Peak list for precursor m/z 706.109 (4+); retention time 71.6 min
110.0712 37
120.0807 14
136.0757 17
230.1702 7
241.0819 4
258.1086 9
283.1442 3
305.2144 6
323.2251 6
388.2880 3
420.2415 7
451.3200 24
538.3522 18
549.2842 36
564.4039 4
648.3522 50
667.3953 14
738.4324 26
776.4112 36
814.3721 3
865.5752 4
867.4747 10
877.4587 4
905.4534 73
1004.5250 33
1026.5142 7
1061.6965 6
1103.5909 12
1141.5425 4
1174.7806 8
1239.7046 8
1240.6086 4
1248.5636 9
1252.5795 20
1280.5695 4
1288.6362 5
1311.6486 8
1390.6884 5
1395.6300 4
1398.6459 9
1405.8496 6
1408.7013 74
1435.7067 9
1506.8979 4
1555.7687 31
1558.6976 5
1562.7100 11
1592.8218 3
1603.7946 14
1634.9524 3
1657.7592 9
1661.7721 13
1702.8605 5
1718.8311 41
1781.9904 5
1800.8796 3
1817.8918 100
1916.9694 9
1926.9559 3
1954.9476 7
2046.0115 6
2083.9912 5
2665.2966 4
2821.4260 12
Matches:
  [+304.2071]-DEVQEVVYFPAVDHEAESK[+304.2071], carrying a sodium ion in place of a proton (+21.982 Da) at an undetermined site (high)
Protein: Secernin-1 (Scrn1, Q6AY84); Position in protein: 33-51; Protein's organism: Rattus norvegicus
Fragment matches:
110.0712 37 immonium H
120.0807 14 immonium F
136.0757 17 immonium Y
230.1702 7 unknown
241.0819 4 unknown
258.1086 9 internal QE
283.1442 3 unknown
305.2144 6 whole tag
323.2251 6 unknown
388.2880 3 unknown
420.2415 7 b1
451.3200 24 y1
538.3522 18 y2
549.2842 36 b2
564.4039 4 unknown
648.3522 50 b3
667.3953 14 y3
738.4324 26 y4
776.4112 36 b4
814.3721 3 unknown
865.5752 4 unknown
867.4747 10 y5
877.4587 4 a5
905.4534 73 b5
1004.5250 33 b6
1026.5142 7 unknown
1061.6965 6 unknown
1103.5909 12 b7
1141.5425 4 y7
1174.7806 8 unknown
1239.7046 8 unknown
1240.6086 4 y8
1248.5636 9 unknown
1252.5795 20 unknown
1280.5695 4 unknown
1288.6362 5 unknown
1311.6486 8 y9
1390.6884 5 y10-H2O
1395.6300 4 unknown
1398.6459 9 unknown
1405.8496 6 unknown
1408.7013 74 y10
1435.7067 9 unknown
1506.8979 4 unknown
1555.7687 31 y11
1558.6976 5 unknown
1562.7100 11 unknown
1592.8218 3 unknown
1603.7946 14 unknown
1634.9524 3 unknown
1657.7592 9 unknown
1661.7721 13 unknown
1702.8605 5 unknown
1718.8311 41 y12
1781.9904 5 unknown
1800.8796 3 unknown
1817.8918 100 b13
1916.9694 9 y14
1926.9559 3 a14
1954.9476 7 b14
2046.0115 6 y15
2083.9912 5 b15
2665.2966 4 unknown
2821.4260 12 prec

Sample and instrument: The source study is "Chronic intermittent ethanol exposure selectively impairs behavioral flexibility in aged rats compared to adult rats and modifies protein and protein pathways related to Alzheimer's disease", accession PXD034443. The biological material was derived from Rattus norvegicus. Recorded for this sample: material: hippocampus; time: young adult (8 weeks old at start); tmt mix: ethanol gavage and water gavage rats; fraction: 13. Peptides were generated by digestion with trypsin. These spectra were measured on Q Exactive HF.